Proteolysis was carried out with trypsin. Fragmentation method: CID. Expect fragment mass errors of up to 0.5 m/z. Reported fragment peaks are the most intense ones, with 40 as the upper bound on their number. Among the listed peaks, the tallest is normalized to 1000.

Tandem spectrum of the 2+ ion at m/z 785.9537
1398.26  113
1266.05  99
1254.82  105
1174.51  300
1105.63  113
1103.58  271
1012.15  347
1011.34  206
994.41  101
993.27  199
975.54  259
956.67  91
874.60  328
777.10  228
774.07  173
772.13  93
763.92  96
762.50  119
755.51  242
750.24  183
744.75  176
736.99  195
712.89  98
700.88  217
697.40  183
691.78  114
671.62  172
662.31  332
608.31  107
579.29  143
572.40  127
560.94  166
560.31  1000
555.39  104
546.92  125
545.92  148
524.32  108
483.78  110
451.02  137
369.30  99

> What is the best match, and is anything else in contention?
VALIAQTGEQPSK[+229.1629] [high]

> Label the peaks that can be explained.
a4 369.30, y3 560.31, b6-NH3 579.29, b7 697.40, y11 2+ 700.88, precursor-H2O 2+ 777.10, y6 874.60, y7 975.54, y8 1103.58, y9 1174.51

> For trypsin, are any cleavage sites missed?
None were missed.

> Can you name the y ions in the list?
y3, y6, y7, y8, y9 and y11.

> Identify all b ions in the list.
b7.

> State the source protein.
Protein 4.2 (Epb42, P49222, Mus musculus), residues 59 to 71.